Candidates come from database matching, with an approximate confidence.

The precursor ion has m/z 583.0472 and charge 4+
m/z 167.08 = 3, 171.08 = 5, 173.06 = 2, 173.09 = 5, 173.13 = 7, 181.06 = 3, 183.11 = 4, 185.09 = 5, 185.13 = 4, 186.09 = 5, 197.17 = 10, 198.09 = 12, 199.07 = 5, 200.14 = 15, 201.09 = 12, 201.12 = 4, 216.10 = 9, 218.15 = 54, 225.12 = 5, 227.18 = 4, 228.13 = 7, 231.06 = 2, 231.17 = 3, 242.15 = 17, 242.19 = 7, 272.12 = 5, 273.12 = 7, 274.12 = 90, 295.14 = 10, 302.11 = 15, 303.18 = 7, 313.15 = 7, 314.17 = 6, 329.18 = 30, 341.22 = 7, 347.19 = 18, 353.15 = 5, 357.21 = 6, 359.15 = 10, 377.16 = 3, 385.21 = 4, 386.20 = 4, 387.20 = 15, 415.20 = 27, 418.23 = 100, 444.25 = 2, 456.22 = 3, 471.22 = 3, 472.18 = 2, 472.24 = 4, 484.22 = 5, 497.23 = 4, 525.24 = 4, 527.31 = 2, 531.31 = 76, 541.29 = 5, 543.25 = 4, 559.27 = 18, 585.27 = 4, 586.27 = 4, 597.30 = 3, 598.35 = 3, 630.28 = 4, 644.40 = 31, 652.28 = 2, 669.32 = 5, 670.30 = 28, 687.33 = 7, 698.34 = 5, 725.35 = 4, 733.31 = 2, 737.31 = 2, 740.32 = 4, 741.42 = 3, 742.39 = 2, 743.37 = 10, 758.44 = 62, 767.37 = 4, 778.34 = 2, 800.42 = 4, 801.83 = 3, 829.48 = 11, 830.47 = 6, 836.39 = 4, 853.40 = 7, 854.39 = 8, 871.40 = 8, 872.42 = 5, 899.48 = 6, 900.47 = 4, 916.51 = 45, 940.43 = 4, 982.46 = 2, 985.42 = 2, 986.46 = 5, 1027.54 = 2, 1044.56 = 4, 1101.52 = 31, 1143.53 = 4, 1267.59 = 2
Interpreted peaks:
218.15: y2
347.19: y3
418.23: y4
531.31: y5
644.40: y6
758.44: y7
829.48: y8
916.51: y9
1044.56: y10
302.11: b3
415.20: b4
543.25: b5
630.28: b6
743.37: b7
1101.52: b10
200.14: y2-18
201.12: y2-17
329.18: y3-18
741.42: y7-17
899.48: y9-17
1027.54: y10-17
725.35: b7-18
1267.59: b12-18
698.34: b13-18^2
274.12: a3
387.20: a4
167.08: PS-18 internal
173.09: AE-28 internal
185.09: PS internal
185.13: LA internal
186.09: AN internal
198.09: QS-18 internal
201.09: AE internal
216.10: QS internal
227.18: LL internal
228.13: NL internal
231.06: DD internal
242.15: IQ internal
242.19: LK internal
272.12: AEA internal
273.12: SAN internal
313.15: PSQ internal
314.17: LAE internal
341.22: NLL internal
357.21: LKD internal
359.15: KDD internal
385.21: LAEA internal
386.20: SANL internal
444.25: SLKD internal
471.22: PSQSA internal
Candidates, best first: {"N(-nh3)GFIQSLKDDPSQSANLLAEAK": "moderate, 70%"}

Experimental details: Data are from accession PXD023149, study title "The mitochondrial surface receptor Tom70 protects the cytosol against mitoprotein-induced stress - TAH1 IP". The sample under study is from Saccharomyces cerevisiae. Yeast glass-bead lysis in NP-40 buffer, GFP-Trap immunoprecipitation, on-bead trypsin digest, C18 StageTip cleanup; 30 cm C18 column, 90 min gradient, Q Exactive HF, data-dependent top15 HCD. Recorded for this sample: material: cell lysate; extract: GFP-Trap immunoprecipitate. The protease used was trypsin. Instrument for these spectra: Q Exactive HF. The software merged each recognised isotope cluster into one peak at charge 1.